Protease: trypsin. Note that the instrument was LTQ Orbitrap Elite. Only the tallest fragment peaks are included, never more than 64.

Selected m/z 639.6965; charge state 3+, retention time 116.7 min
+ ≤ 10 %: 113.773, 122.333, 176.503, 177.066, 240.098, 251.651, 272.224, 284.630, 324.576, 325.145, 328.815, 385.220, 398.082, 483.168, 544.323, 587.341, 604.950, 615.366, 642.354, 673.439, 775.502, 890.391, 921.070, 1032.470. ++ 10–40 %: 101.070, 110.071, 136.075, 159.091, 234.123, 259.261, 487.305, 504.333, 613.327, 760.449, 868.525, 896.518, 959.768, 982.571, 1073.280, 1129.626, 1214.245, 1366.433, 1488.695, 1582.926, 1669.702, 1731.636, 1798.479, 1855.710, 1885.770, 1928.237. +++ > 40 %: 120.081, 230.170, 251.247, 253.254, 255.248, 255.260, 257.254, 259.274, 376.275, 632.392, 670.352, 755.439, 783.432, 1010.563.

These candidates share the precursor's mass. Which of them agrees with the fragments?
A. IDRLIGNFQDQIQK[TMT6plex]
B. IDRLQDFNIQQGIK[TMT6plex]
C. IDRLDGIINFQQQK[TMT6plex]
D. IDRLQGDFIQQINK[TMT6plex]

C, which is IDRLDGIINFQQQK[TMT6plex]. For the b and y ions, the match counts are 3 for A, 2 for B, 10 for C and 2 for D.

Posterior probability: 99%
Ion assignments: 101.07 immonium Q, 120.08 immonium F, 230.17 whole tag, 376.28 y1, 385.22 b3, 487.31 y2-NH3, 504.33 y2, 613.33 b5, 615.37 y3-NH3, 632.39 y3, 642.35 a6, 670.35 b6, 755.44 a7, 760.45 y4, 783.43 b7, 868.53 a8, 896.52 b8, 982.57 a9, 1010.56 b9